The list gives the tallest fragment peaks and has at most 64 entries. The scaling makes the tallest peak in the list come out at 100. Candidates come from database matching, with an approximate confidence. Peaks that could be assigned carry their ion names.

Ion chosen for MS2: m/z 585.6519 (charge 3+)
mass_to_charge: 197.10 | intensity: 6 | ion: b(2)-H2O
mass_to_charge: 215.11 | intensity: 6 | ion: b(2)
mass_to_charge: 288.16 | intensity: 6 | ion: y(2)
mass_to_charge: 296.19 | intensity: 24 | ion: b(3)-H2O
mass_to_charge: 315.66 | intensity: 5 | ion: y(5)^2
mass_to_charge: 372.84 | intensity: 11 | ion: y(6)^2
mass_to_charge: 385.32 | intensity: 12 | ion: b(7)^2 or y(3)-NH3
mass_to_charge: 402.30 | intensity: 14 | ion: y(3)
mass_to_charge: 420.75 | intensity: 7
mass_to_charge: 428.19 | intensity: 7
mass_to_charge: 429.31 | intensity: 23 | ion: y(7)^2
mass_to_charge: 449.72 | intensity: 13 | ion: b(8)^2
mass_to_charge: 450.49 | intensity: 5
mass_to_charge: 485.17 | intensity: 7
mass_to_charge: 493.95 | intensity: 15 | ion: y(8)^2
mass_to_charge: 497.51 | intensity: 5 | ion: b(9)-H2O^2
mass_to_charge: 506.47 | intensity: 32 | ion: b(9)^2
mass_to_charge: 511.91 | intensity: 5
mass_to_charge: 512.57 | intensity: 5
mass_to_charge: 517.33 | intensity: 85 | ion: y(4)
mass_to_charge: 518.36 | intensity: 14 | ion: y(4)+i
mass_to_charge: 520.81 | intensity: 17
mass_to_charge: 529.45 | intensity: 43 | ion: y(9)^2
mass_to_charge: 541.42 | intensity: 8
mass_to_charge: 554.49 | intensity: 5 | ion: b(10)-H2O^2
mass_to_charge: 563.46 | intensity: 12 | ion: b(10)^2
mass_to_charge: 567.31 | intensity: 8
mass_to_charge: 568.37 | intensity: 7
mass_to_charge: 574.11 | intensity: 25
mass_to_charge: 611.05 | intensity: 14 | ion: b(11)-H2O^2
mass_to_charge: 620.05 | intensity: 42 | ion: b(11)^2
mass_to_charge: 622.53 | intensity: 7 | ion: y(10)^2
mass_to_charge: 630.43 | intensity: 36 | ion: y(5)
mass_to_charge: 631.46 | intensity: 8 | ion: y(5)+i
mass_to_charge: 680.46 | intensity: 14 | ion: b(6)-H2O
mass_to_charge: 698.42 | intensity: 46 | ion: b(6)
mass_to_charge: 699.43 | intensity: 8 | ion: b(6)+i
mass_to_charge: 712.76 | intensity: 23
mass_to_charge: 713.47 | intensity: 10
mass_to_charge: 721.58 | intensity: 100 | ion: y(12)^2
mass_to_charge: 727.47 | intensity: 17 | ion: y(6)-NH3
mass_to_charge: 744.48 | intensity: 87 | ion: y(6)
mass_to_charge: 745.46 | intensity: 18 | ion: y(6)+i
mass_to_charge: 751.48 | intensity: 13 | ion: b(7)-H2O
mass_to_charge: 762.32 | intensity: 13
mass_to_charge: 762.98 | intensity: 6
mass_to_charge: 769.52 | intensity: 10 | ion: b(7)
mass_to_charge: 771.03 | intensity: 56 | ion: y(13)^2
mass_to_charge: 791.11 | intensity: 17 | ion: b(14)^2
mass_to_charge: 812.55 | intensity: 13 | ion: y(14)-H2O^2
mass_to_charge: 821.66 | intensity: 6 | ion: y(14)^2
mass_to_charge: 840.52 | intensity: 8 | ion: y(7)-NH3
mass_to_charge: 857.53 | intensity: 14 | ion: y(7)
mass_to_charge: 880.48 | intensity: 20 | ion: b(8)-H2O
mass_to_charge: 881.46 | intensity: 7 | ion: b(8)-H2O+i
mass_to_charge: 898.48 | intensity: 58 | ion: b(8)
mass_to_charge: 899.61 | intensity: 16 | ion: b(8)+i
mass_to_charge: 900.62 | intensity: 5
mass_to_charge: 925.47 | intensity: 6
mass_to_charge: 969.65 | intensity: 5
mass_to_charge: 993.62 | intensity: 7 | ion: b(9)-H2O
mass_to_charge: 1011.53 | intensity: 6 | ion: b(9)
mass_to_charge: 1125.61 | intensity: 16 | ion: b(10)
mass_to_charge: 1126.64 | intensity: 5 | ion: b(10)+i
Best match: ITVPTWAEINLDNLR
How sure: 99%
Not ruled out: -
Formula: C79H127N21O24
Precursor error: -1.4 ppm
Share of listed intensity explained: 85%
Bond coverage: 13 of 14
From protein: Alanine racemase (alr2, Q180W0)
Taxon: Clostridioides difficile
Order not fixed by the main ion series: P4-T5

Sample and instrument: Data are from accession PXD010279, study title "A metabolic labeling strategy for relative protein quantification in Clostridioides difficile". The sample was taken from Clostridioides difficile 630. The study establishes 15N metabolic labeling for relative protein quantification in Clostridioides difficile 630Δerm. Cytosolic proteomes of cells grown in complex medium (BHI) and two minimal media (CDMM, CDCM), harvested in late exponential and early stationary phase in biological triplicates, were spiked with a 15N-labelled heavy standard and compared with label-free quantification (NSAF, LFQ). Experimental condition: strain: 630Δerm; material: cells; extract: cytosolic protein fraction; medium: brain heart infusion (BHI) complex medium; time: late exponential phase; internal standard: 15N-labelled cells grown on 15N-CDCM. Proteins were cut into peptides with trypsin. How were the spectra acquired? On LTQ Orbitrap Velos, using CID. Fragment tolerance: 0.5 m/z.